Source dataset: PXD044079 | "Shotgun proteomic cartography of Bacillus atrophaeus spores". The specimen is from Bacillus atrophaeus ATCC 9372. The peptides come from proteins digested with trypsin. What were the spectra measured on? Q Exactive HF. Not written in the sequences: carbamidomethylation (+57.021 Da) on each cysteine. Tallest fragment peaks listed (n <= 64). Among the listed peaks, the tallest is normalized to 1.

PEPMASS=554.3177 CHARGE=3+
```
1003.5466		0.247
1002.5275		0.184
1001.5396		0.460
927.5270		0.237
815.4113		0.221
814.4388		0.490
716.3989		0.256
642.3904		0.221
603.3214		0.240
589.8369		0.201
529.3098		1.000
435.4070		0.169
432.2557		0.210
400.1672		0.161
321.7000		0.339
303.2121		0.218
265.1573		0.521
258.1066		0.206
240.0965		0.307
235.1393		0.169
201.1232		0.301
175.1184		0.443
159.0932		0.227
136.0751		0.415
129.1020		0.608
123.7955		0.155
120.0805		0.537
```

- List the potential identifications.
  1. EQLLHLLGDLPEKR (very high)

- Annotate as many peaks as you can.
  175.1184: y(1)+
303.2121: y(2)+
432.2557: y(3)+
529.3098: y(4)+
265.1573: y(4)++
642.3904: y(5)+
321.7000: y(5)++
814.4388: y(7)+
927.5270: y(8)+
258.1066: b(2)+
240.0965: b(2)-H2O+
603.3214: b(5)-H2O+
716.3989: b(6)-H2O+
1001.5396: b(9)-H2O+
1002.5275: b(9)-NH3+

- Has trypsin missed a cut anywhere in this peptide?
  Yes, 1: after K13.